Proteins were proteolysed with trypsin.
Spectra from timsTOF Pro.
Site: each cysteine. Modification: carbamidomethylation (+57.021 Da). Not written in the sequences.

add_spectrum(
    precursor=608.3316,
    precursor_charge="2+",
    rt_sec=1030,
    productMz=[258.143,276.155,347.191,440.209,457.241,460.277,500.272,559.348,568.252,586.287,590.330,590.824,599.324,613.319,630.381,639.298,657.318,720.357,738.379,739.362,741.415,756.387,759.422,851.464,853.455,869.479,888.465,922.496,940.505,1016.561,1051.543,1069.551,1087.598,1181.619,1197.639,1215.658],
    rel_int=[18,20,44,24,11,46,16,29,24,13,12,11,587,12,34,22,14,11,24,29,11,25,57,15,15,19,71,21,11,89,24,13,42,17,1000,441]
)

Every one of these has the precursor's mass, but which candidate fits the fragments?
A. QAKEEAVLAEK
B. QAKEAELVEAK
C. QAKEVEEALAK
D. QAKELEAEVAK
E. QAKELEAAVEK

A fits best. Series b and y, matched ions: 16 for A, 10 for B, 6 for C, 6 for D and 8 for E.

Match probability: 99%
Annotation: 599.324 -> precursor-H2O++, 1215.658 -> precursor+, 1016.561 -> y9+, 888.465 -> y8+, 759.422 -> y7+, 460.277 -> y4+, 347.191 -> y3+, 1087.598 -> y10+, 630.381 -> y6+, 739.362 -> b7-NH3+, 559.348 -> y5+, 756.387 -> b7+, 1051.543 -> b10-H2O+, 440.209 -> b4-NH3+, 738.379 -> b7-H2O+, 922.496 -> b9-H2O+, 276.155 -> y2+, 869.479 -> b8+, 258.143 -> y2-H2O+, 500.272 -> y9-NH3++, 851.464 -> b8-H2O+, 657.318 -> b6+, 1069.551 -> b10+, 586.287 -> b5+, 741.415 -> y7-H2O+, 940.505 -> b9+, 457.241 -> b4+